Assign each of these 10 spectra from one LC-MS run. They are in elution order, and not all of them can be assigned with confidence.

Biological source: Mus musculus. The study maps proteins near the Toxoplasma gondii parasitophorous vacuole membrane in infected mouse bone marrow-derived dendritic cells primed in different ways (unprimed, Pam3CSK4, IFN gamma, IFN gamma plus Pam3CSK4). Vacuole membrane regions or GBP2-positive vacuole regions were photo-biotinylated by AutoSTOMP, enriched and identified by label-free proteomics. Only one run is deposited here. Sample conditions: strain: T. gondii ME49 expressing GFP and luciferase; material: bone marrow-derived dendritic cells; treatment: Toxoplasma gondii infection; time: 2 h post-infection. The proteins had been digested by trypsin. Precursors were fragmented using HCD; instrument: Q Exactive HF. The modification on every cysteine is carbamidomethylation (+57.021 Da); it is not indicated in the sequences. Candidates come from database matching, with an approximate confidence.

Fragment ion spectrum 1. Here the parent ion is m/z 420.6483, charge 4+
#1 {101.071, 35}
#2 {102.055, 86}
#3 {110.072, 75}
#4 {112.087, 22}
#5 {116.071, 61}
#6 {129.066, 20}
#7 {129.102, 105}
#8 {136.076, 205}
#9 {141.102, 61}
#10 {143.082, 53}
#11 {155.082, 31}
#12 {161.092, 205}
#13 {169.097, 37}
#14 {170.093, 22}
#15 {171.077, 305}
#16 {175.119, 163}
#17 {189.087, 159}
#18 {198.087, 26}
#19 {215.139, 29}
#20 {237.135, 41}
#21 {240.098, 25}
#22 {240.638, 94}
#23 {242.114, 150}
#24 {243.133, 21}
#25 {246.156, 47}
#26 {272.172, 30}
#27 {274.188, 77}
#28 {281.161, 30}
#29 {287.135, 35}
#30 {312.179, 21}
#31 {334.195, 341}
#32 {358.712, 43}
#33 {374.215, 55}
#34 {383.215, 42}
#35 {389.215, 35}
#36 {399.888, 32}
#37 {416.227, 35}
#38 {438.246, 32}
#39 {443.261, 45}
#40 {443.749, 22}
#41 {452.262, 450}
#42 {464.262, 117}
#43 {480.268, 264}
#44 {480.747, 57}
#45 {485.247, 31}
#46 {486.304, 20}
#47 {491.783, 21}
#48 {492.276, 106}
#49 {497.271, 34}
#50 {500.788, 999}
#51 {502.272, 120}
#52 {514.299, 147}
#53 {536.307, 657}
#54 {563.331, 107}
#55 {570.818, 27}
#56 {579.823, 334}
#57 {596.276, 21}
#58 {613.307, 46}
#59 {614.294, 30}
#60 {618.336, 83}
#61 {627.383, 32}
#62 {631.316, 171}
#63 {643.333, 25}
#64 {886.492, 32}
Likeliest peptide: TTCCRPSCSSGSCC (60%); else something unlisted (40%)
Peak annotations:
112.087,imm(R-NH3)
Another precursor seems to contribute: KVSQALEQQAR/3 at m/z 419.90, with y1 175.119, y2 246.156, y3 374.215, b4 443.261, y4 502.272, b5 514.299, b6 627.383, y5 631.316

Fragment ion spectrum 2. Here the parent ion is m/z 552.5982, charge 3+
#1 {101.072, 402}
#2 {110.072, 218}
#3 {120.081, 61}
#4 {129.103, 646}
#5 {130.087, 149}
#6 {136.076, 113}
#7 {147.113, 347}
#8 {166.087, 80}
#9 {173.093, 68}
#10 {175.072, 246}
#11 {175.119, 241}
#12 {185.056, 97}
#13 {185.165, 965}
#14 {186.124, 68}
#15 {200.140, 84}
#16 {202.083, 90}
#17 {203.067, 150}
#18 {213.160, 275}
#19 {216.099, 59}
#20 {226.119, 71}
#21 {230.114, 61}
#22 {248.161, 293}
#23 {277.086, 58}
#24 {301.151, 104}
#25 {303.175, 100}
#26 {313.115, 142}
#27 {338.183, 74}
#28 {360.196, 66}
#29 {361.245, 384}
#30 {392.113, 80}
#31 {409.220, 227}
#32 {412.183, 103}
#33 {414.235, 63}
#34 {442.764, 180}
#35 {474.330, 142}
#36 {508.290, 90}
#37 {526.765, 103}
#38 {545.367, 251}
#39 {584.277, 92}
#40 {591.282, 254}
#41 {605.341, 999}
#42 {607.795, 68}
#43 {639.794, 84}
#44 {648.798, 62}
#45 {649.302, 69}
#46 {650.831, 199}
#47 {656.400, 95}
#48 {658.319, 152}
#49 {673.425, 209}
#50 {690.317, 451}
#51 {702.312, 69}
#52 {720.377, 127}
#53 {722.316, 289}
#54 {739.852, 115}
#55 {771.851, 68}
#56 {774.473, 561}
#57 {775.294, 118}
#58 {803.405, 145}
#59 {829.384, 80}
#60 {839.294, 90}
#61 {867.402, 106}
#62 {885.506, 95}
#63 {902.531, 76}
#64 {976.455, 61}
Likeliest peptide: LVM[+15.9949]EDGKM[+15.9949]DPVAYR (99%)
Precursor mass error: +2.0 ppm; Source protein: Glutamine--tRNA ligase (Qars1, Q8BML9); Residues: 406-419; Order taken from the database: G6-K7, M8-D9
Peak annotations:
136.076,imm(Y)
175.119,y1
185.165,a2
213.160,b2
301.151,int(DGK)
303.175,y5^2
338.183,y2
360.196,b3
392.113,int(M[+15.9949]ED)
409.220,y3
508.290,y4
526.765,y9^2
584.277,y10^2
605.341,y5
639.794,y11-H2O^2
648.798,y11^2
649.302,y11^2 isotope
690.317,y12-CH4SO^2
722.316,y12^2
739.852,y13-CH4SO^2
771.851,y13^2
803.405,y7-CH4SO
867.402,y7
Another precursor seems to contribute: DSQTQAILTK/2 at m/z 552.80, with y1 147.113, b2 203.067, y2 248.161, y3 361.245, y4 474.330, y5 545.367, y6 673.425, y7 774.473, y8 902.531

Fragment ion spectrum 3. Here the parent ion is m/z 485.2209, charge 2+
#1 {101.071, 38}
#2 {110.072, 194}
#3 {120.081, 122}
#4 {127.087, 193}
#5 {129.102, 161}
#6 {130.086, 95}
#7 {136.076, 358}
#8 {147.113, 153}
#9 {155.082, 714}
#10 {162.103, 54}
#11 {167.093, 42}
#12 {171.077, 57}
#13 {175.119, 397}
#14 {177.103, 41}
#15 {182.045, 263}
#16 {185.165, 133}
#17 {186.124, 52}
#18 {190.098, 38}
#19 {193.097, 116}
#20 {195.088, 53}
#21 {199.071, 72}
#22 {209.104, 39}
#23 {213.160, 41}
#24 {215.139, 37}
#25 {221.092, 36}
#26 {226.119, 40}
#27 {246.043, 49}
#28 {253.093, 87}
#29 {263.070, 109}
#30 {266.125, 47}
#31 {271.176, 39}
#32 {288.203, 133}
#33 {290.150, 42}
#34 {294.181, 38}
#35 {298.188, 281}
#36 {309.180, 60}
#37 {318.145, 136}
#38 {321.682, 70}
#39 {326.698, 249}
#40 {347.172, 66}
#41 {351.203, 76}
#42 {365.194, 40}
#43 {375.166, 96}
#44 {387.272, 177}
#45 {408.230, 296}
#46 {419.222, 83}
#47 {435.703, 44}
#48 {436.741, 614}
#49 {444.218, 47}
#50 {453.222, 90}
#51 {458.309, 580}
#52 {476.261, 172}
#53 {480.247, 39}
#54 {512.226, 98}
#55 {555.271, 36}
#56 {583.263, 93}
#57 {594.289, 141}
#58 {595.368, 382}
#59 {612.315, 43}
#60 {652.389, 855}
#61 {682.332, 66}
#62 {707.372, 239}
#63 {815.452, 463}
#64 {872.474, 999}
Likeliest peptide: DM[+15.9949]LNEGFK (90%)
Precursor mass error: -0.1 ppm; Source protein: Guanylate-binding protein 7 (Gbp7, Q91Z40); Residues: 558-565; Order taken from the database: D1-M2
Peak annotations:
120.081,imm(F)
129.102,y1-H2O
130.086,y1-NH3
147.113,y1
199.071,b2-CH4SO
263.070,b2
294.181,y2
351.203,y3
453.222,parent-CH4SO^2
480.247,y4
594.289,y5
707.372,y6

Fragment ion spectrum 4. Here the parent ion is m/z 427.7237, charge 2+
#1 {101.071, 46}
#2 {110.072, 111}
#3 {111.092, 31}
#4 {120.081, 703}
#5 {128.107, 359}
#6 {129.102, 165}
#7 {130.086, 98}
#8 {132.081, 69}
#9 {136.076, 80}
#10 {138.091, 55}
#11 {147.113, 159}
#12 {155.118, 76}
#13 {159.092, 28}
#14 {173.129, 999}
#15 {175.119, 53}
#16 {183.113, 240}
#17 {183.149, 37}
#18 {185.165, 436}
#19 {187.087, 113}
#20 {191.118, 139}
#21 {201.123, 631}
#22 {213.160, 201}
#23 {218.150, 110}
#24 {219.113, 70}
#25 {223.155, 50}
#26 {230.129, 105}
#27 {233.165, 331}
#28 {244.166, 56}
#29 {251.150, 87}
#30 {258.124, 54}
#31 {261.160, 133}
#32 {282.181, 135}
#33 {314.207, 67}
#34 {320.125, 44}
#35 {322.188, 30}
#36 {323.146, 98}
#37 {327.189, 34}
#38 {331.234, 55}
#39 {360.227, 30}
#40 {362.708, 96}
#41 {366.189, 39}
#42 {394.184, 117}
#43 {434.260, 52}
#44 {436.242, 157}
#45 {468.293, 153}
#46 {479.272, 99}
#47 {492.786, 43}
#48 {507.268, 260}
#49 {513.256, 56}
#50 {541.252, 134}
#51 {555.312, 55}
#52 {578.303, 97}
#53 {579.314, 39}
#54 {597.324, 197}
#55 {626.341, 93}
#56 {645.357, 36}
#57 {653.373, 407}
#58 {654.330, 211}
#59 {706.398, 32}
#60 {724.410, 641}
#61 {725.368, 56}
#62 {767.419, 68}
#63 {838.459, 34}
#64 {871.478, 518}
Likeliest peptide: AWYSSIK (90%)
Precursor mass error: -0.7 ppm; Order taken from the database: A1-W2, S4-I6
Peak annotations:
129.102,y1-H2O
130.086,y1-NH3
136.076,imm(Y)
147.113,y1
159.092,imm(W)
230.129,a2
258.124,b2
434.260,y4
579.314,y5-H2O
597.324,y5

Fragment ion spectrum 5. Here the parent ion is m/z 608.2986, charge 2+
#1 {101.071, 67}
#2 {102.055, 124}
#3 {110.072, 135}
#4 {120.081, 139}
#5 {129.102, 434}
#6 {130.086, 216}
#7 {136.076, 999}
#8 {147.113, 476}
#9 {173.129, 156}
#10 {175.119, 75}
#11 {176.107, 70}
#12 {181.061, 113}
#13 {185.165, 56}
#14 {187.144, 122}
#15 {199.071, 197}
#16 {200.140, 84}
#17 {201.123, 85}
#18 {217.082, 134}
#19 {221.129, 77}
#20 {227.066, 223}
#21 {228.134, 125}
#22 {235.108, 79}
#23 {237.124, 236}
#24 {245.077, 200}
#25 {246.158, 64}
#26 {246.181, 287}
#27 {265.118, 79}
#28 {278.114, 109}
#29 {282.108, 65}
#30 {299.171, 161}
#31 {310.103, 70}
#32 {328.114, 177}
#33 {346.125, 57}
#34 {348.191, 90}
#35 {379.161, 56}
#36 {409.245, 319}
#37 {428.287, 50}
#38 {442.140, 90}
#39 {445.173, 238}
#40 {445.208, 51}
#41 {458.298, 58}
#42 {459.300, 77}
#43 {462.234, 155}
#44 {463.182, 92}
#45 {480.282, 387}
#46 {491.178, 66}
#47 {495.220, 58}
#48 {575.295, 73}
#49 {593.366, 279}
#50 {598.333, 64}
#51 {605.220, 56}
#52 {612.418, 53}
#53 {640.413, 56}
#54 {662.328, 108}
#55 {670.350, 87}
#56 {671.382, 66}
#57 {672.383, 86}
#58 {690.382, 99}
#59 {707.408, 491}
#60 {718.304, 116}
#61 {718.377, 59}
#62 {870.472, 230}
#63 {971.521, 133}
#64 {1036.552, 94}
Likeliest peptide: EDTYNLAYVK (99%)
Precursor mass error: +0.6 ppm; Source protein: Leukocyte elastase inhibitor (Serpinb9, O08797); Residues: 201-210; Order taken from the database: E1-D2
Peak annotations:
102.055,a1
129.102,y1-H2O
130.086,y1-NH3
136.076,imm(Y)
147.113,y1
200.140,int(NL-CO)
217.082,a2
227.066,b2-H2O
228.134,int(NL)
235.108,int(AY)
237.124,int(TY-CO)
245.077,b2
246.181,y2
265.118,int(TY)
278.114,int(YN)
299.171,int(NLA)
328.114,b3-H2O
346.125,b3
348.191,int(LAY)
379.161,int(TYN)
409.245,y3
462.234,int(YNLA)
480.282,y4
491.178,b4-H2O
593.366,y5
605.220,b5-H2O
690.382,y6-NH3
707.408,y6
718.304,b6-H2O
870.472,y7
971.521,y8

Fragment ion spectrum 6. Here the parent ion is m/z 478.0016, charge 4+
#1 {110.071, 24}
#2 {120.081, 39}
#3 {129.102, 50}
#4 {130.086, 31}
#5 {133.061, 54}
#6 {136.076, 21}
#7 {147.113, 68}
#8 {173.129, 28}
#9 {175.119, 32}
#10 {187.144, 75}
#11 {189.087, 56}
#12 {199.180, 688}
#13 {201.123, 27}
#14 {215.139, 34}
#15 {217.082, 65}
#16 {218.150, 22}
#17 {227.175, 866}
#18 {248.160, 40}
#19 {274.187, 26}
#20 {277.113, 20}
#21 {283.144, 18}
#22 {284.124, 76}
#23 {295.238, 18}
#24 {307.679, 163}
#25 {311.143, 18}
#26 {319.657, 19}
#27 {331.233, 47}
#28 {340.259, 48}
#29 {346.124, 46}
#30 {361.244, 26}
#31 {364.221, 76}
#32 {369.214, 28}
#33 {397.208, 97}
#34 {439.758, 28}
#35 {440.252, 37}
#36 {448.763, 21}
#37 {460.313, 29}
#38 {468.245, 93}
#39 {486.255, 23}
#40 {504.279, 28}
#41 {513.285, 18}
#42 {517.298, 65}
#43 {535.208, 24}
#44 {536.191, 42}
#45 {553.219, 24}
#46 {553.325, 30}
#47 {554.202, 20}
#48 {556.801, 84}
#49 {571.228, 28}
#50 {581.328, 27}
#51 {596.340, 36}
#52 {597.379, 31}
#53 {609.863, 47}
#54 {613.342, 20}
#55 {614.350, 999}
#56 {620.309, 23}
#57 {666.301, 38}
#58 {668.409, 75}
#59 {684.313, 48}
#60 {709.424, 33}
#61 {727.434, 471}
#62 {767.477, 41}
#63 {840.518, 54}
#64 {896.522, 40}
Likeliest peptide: QHM[+15.9949]GTLLSEEVAHVLTK (90%)
Precursor mass error: -0.1 ppm; Source protein: Interferon-induced very large GTPase 1 (Gvin1, Q80SU7); Residues: 782-798; Order taken from the database: Q1-T5, A12-H13
Peak annotations:
110.071,imm(H)
129.102,y1-H2O
130.086,y1-NH3
147.113,y1
248.160,y2
277.113,b5-H2O^2
361.244,y3
439.758,y8-H2O^2
440.252,y8-NH3^2
448.763,y8^2
460.313,y4
504.279,y9-H2O^2
513.285,y9^2
553.219,b5-H2O
554.202,b5-NH3
556.801,y10^2
571.228,b5
613.342,y11^2
666.301,b6-H2O
668.409,y6
684.313,b6
767.477,y7
896.522,y8

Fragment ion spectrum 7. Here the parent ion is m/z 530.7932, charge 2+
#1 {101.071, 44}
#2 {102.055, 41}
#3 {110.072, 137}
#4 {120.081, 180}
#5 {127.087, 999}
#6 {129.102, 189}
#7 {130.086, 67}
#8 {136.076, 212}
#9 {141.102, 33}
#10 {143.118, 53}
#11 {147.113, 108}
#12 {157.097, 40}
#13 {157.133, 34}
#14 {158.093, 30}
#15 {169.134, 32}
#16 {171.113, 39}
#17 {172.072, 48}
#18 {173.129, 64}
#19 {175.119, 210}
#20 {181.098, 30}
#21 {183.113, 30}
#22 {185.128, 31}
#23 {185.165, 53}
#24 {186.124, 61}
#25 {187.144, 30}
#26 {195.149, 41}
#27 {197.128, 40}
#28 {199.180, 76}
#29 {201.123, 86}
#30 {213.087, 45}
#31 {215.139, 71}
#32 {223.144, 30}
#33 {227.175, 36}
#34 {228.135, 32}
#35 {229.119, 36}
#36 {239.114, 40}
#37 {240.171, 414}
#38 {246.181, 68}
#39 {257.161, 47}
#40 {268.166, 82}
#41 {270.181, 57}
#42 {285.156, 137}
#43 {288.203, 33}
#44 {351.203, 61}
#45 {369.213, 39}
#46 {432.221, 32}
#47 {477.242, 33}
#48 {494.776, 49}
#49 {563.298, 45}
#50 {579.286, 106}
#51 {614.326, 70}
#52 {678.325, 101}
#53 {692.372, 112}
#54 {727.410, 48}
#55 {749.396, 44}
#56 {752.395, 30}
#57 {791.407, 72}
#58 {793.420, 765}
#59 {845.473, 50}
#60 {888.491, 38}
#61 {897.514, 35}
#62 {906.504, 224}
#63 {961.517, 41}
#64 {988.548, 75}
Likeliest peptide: VGLLDLM[+15.9949]QR (90%)
Precursor mass error: -2.7 ppm; Source protein: Microtubule-actin cross-linking factor 1, isoforms 1/2/3/4 (Macf1, Q9QXZ0); Residues: 1713-1721; Order taken from the database: L6-Q8
Peak annotations:
101.071,imm(Q)
129.102,a2
157.097,b2
158.093,y1-NH3
175.119,y1
270.181,b3
563.298,y4
614.326,y5-CH4SO
678.325,y5
727.410,y6-CH4SO
791.407,y6
897.514,y8-CH4SO
961.517,y8

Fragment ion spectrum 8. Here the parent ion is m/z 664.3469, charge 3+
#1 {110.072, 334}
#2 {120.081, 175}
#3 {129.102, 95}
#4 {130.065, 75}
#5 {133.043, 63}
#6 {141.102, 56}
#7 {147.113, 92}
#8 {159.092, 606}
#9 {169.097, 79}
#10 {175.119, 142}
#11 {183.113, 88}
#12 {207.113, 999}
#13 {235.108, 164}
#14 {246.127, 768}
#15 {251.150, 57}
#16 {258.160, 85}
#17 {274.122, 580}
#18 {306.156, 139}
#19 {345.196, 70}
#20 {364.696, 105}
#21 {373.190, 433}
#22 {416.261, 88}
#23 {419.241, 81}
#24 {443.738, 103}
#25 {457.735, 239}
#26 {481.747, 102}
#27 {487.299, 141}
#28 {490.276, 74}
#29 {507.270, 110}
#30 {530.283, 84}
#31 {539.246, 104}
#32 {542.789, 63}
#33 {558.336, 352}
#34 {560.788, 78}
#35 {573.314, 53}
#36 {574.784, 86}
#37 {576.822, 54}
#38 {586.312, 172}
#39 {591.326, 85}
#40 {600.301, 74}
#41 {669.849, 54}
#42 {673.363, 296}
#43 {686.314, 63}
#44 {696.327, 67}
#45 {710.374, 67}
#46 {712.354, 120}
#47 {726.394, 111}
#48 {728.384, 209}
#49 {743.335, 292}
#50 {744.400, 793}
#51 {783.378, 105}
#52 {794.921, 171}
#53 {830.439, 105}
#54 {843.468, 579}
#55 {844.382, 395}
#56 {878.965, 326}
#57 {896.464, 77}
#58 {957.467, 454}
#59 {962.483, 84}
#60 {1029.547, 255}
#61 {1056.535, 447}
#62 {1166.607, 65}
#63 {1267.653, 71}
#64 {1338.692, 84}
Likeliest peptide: SFPAHLATHWVADAAAAVR (99%)
Precursor mass error: +0.8 ppm; Source protein: Cis-aconitate decarboxylase (Acod1, P54987); Residues: 273-291; Order taken from the database: S1-F2, A16-V18
Peak annotations:
110.072,imm(H)
120.081,imm(F)
141.102,int(PA-CO)
159.092,imm(W)
169.097,int(PA)
175.119,y1
207.113,a2
235.108,b2
251.150,int(HL)
306.156,int(PAH)
416.261,y4
419.241,int(PAHL)
481.747,b9^2
487.299,y5
490.276,int(PAHLA)
558.336,y6
574.784,b10^2
586.312,y17^3
591.326,int(PAHLAT)
669.849,y13^2
673.363,y7
726.394,y14^2
744.400,y8
794.921,y15^2
830.439,y16^2
843.468,y9
878.965,y17^2
962.483,b9
1029.547,y10
1166.607,y11
1267.653,y12
1338.692,y13
Another precursor seems to contribute: CLVLTGFGGYDK/2 at m/z 665.33, with y1 147.113, b2 274.122, b3 373.190, y5 539.246, y6 686.314, y7 743.335, y8 844.382, y9 957.467, y10 1056.535

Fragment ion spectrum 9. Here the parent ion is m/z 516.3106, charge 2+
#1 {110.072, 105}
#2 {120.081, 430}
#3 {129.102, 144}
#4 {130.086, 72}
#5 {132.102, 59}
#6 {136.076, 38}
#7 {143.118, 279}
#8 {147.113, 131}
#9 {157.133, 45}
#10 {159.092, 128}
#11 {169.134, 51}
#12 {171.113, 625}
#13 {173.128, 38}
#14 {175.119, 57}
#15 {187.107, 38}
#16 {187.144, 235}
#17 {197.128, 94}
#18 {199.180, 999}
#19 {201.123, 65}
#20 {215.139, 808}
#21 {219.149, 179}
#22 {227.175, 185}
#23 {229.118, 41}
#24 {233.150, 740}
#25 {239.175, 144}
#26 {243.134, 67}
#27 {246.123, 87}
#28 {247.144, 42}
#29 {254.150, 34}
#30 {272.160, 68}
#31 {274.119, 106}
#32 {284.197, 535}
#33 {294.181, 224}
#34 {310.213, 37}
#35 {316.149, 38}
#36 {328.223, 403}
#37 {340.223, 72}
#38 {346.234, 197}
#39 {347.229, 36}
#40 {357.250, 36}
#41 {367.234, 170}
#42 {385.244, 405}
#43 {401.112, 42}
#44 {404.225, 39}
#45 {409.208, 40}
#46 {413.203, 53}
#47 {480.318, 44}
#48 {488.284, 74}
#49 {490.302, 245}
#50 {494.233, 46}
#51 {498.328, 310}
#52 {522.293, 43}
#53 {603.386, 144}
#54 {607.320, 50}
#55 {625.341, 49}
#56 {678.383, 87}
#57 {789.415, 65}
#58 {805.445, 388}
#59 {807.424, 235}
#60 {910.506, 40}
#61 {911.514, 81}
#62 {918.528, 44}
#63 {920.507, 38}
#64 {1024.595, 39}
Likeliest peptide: LISDLPVFK (99%)
Precursor mass error: +0.4 ppm; Source protein: Interferon inducible GTPase 1C (Iigp1c, Q3UED7); Residues: 246-254; Order taken from the database: S3-D4, P6-V7
Peak annotations:
120.081,imm(F)
129.102,y1-H2O
130.086,y1-NH3
147.113,y1
199.180,a2
227.175,b2
294.181,y2
310.213,int(LPV)
316.149,int(ISD)
413.203,int(SDLP)
490.302,y4
603.386,y5
805.445,y7
918.528,y8
Another precursor seems to contribute: LIEGVLDFK/2 at m/z 517.30, with y3 409.208, y4 522.293, y6 678.383, y7 807.424, y8 920.507

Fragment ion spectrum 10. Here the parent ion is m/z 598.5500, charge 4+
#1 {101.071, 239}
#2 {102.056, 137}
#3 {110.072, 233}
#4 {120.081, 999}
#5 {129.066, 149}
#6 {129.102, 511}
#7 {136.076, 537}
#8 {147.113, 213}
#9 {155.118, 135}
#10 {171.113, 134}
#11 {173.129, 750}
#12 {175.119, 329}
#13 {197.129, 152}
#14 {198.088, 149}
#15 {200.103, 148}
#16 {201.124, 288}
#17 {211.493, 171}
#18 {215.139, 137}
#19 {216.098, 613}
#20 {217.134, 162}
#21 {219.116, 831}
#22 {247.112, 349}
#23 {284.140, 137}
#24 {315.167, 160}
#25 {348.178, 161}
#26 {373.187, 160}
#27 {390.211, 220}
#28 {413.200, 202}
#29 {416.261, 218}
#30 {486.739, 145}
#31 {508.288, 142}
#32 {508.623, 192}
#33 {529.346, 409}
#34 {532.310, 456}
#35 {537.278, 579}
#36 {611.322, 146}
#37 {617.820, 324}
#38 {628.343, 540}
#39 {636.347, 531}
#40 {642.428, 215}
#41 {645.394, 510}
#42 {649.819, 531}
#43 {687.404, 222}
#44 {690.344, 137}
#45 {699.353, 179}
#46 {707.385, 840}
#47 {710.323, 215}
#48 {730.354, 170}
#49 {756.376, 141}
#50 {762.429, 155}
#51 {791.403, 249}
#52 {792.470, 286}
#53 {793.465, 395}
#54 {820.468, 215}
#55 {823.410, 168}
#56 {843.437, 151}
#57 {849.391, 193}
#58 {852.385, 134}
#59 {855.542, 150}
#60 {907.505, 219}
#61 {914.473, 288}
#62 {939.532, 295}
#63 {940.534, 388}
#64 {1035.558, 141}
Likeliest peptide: TNYTSVLTNVGAALHGFHDVM[+15.9949]K (90%)
Precursor mass error: +0.8 ppm; Source protein: Protein phosphatase 1 regulatory subunit 21 (Ppp1r21, Q3TDD9); Residues: 418-439; Order taken from the database: T1-N2, Y3-T8, G11-H15, G16-M21
Peak annotations:
110.072,imm(H)
120.081,imm(F)
129.102,y1-H2O
136.076,imm(Y)
147.113,y1
198.088,b2-H2O
200.103,int(GAA)
216.098,b2
315.167,int(TNV)
617.820,y12-CH4SO^2
649.819,y12^2
690.344,y13-H2O^2
699.353,y13^2
756.376,y14^2
791.403,b16-H2O^2
849.391,y7
Another precursor seems to contribute: DHKDNLEFFLTNLGK/3 at m/z 597.64, with y5 532.310, y6 645.394, b7 852.385, y8 939.532